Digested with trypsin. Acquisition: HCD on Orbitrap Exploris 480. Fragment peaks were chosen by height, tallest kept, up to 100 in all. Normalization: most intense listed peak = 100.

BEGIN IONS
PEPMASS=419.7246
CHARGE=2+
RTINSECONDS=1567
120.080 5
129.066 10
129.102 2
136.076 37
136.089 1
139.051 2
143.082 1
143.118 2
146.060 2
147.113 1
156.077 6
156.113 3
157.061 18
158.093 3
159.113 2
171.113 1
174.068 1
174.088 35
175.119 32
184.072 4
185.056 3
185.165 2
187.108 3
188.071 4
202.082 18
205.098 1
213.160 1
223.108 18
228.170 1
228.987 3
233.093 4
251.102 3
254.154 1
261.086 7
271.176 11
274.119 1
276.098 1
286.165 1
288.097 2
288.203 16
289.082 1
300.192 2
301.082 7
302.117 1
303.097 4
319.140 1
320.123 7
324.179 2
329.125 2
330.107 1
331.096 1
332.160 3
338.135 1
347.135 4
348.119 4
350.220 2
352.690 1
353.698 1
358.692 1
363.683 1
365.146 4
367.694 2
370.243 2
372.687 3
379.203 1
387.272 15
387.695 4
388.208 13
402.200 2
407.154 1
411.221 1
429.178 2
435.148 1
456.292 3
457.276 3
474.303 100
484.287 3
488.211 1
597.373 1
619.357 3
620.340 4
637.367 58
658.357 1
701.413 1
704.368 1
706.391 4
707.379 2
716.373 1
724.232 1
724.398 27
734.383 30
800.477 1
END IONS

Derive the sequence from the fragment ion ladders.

From precursor m/z 419.7246 and charge 2+, the neutral mass comes to 837.435 Da.

y series, C-terminal end first, starting from the mass of water plus a proton (19.018):
y1 175.119: +156.101 = R
y2 288.203: +113.084 = L/I
y3 387.272: +99.069 = V
y4 474.303: +87.031 = S
y5 637.367: +163.064 = Y
y6 724.398: +87.031 = S
Subtract the last y ion from the whole peptide (MH+): 114.04 = N

Beginning at a proton (1.007), read the b ions from the N-terminus:
b2 202.082: +201.075 = a gap (could be N + S, in either order)
b3 365.146: +163.064 = Y

We match the spectrum to NSYSVLR, calculated mass 837.434 Da. The ladders do not distinguish L from I.

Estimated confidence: 99%
Fragment matches: y1 175.119; y2 288.203; y3 387.272; y4 474.303; y5 637.367; y6 724.398; b2 202.082; b3 365.146; y1-NH3 158.093; y2-NH3 271.176; y3-NH3 370.243; y4-H2O 456.292; y4-NH3 457.276; y5-H2O 619.357; y5-NH3 620.340; y6-H2O 706.391; y6-NH3 707.379; y6-H2O^2+ 353.698; b2-H2O 184.072; b2-NH3 185.056; b3-H2O 347.135; b3-NH3 348.119; b4-NH3 435.148; a2 174.088; int. SV-CO 159.113; int. VL-CO 185.165; int. SV 187.108; int. VL 213.160; int. SY-CO 223.108; int. SY-H2O 233.093; int. SY 251.102; int. SVL 300.192; int. SYS-H2O 320.123; int. SYS 338.135; imm. Y 136.076